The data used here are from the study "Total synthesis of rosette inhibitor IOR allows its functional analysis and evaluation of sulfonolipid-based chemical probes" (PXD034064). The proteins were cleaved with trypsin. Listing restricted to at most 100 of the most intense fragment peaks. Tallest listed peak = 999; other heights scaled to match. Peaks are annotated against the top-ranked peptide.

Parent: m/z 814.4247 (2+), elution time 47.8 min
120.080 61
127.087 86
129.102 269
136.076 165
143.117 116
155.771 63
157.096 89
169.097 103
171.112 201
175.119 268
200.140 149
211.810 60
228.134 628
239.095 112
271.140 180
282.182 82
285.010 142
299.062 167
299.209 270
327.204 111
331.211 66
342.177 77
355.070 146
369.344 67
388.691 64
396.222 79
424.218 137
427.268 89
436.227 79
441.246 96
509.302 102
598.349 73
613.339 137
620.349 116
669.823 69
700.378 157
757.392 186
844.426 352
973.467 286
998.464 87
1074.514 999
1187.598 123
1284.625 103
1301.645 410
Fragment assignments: y1 = 175.119, y3 = 331.211, y7 = 613.339, y8 = 700.378, y9 = 757.392, y10 = 844.426, y11 = 973.467, y12 = 1074.514, y13 = 1187.598, y14 = 1301.645, b2 = 171.112, b3 = 228.134, b4 = 327.204, b5 = 441.246, y14-NH3 = 1284.625, b5-NH3 = 424.218, a2 = 143.117, a3 = 200.140, a4 = 299.209, int GV-CO = 129.102, int GV = 157.096, int GVN = 271.140, int AGVN = 342.177
What it could be:
  VAGVNITESGSGPGAGVR: 99%
Mods: none
Formula: C67H114N22O25
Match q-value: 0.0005
From protein: SusC/RagA family TonB-linked outer membrane protein (GCM10007049_12380, A0A918PSJ4)